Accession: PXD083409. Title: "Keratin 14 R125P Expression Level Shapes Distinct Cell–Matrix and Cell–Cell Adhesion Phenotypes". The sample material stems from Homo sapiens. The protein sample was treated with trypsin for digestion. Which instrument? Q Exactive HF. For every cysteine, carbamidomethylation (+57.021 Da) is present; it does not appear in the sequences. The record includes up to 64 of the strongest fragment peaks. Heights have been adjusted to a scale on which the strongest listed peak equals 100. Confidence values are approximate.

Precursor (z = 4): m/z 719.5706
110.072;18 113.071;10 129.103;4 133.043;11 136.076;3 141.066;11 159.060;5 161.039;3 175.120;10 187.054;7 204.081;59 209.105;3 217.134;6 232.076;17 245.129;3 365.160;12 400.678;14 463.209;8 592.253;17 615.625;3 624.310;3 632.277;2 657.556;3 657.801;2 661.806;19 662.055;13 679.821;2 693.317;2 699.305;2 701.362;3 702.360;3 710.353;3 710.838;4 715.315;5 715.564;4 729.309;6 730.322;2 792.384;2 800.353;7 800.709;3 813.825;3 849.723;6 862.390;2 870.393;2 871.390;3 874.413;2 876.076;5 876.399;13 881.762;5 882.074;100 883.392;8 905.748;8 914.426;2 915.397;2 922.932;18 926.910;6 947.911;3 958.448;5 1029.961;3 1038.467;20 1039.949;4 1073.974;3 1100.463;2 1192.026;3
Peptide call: CAPFYNNRPW[+15.9949]RPAEGQDAHECQR [toss-up, 45%]; alternatively CAPFYNNRP[+15.9949]WRPAEGQDAHECQR [long shot, 35%]
Localization is not certain.
Precursor neutral mass: 2874.253 Da
Interpreted peaks for the first candidate: imm(H) at 110.07; a1 at 133.04; imm(Y) at 136.08; y1 at 175.12; a2 at 204.08; internal AH at 209.11; internal PF-CO at 217.13; b2 at 232.08; internal PF at 245.13; y5²⁺ at 365.16; y6²⁺ at 400.68; y3 at 463.21; y4 at 592.25; y21⁴⁺ at 661.81; y21⁴⁺+i at 662.06; y12²⁺ at 699.31; precursor-NH3⁴⁺ at 715.32; precursor-NH3⁴⁺+i at 715.56; y5 at 729.31; internal PFYNNR at 792.38; y6 at 800.35; y20³⁺ at 849.72; y21³⁺ at 882.07; y22³⁺ at 905.75; y15²⁺ at 926.91; b17-NH3²⁺ at 1029.96; b17²⁺ at 1038.47; b18²⁺ at 1073.97; y9 at 1100.46; y19-NH3²⁺ at 1192.03